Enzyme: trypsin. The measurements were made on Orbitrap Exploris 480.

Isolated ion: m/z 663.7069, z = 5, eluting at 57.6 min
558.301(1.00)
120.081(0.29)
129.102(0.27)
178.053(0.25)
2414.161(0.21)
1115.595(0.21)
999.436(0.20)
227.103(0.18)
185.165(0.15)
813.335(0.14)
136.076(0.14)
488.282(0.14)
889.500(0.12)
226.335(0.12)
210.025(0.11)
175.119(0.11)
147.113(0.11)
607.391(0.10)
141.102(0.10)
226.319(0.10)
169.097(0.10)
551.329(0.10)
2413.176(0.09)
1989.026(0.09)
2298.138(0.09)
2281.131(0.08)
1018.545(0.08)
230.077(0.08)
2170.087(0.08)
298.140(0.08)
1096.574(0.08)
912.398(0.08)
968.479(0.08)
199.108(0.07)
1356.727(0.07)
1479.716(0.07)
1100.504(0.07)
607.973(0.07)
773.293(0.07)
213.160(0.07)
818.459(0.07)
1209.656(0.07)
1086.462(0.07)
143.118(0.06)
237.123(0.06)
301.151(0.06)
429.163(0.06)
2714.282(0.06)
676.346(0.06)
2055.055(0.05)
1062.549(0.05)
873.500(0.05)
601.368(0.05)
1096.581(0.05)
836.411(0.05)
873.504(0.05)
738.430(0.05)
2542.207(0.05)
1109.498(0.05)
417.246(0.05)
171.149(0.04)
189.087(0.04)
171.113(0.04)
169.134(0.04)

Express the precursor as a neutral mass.
A neutral mass of 3313.498 Da follows from (m/z − 1.00728) × 5.

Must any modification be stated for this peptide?
Yes, it bears deamidation on N23.

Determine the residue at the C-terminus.
The residue is arginine (R).

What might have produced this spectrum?
APESDTGDEDQDQERDAVFLKDN(+0.98)HLAIER, probability 95%

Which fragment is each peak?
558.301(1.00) ?
120.081(0.29) imm(F)
129.102(0.27) ?
178.053(0.25) ?
2414.161(0.21) y20 13C
1115.595(0.21) ?
999.436(0.20) ?
227.103(0.18) ?
185.165(0.15) ?
813.335(0.14) ?
136.076(0.14) ?
488.282(0.14) y4
889.500(0.12) ?
226.335(0.12) ?
210.025(0.11) ?
175.119(0.11) y1
147.113(0.11) ?
607.391(0.10) ?
141.102(0.10) a2
226.319(0.10) ?
169.097(0.10) b2
551.329(0.10) ?
2413.176(0.09) y20
1989.026(0.09) ?
2298.138(0.09) y19
2281.131(0.08) y19-NH3
1018.545(0.08) ?
230.077(0.08) ?
2170.087(0.08) y18
298.140(0.08) b3
1096.574(0.08) y9
912.398(0.08) ?
968.479(0.08) y8
199.108(0.07) ?
1356.727(0.07) y11
1479.716(0.07) ?
1100.504(0.07) ?
607.973(0.07) ?
773.293(0.07) b8
213.160(0.07) ?
818.459(0.07) ?
1209.656(0.07) y10
1086.462(0.07) ?
143.118(0.06) ?
237.123(0.06) ?
301.151(0.06) ?
429.163(0.06) int PESD
2714.282(0.06) y23
676.346(0.06) ?
2055.055(0.05) y17
1062.549(0.05) ?
873.500(0.05) ?
601.368(0.05) y5
1096.581(0.05) ?
836.411(0.05) ?
873.504(0.05) ?
738.430(0.05) y6
2542.207(0.05) y21
1109.498(0.05) ?
417.246(0.05) y3
171.149(0.04) ?
189.087(0.04) ?
171.113(0.04) ?
169.134(0.04) ?

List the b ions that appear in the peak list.
b2, b3 and b8.

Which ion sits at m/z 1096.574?
The signal at m/z 1096.574 corresponds to y9, namely the last 9 residues (KDNHLAIER), charge 1+.

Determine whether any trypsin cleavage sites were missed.
Missed after R15 and K21; count 2.

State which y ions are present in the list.
y1, y3, y4, y5, y6, y8, y9, y10, y11, y17, y18, y19, y20, y21 and y23.